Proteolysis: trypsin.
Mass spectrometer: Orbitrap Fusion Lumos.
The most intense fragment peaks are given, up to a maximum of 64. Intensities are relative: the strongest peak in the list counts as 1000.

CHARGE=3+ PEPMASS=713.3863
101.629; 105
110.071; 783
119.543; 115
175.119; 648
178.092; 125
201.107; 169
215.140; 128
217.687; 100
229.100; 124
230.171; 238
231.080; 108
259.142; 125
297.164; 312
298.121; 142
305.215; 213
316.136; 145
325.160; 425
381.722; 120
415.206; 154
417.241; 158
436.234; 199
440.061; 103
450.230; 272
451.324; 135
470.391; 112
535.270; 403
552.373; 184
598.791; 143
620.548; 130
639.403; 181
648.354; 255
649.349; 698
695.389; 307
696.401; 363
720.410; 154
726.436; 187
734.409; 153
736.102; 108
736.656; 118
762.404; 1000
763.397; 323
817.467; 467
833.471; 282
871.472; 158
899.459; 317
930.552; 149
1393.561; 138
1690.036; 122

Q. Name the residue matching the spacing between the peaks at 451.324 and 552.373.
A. Observed 101.049, residue mass 101.048, matched to threonine (T).

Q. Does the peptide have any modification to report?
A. Reportable modification: yes; a TMTpro tag on the N-terminus and a TMTpro tag on K14.

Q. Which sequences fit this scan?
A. [+304.2071]-DDINHPMSVVSSTK[+304.2071]
Match confidence: 99%

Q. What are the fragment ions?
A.
110.071	H immonium
298.121	PMS-H2O internal
305.215	tag ion
316.136	PMS internal
415.206	PMSV internal
450.230	b5 2+
451.324	y1
535.270	b2
552.373	y2
598.791	b8-H2O 2+
639.403	y3
648.354	b3
726.436	y4
734.409	a4
762.404	b4
899.459	b5
Another precursor seems to contribute: [+304.2071]-AASDIAM[+15.9949]TELPPTHPIR, 3+, precursor 714.05. Ions: y1 175.119, b4 649.349, y7 817.467, b6 833.471, y8 930.552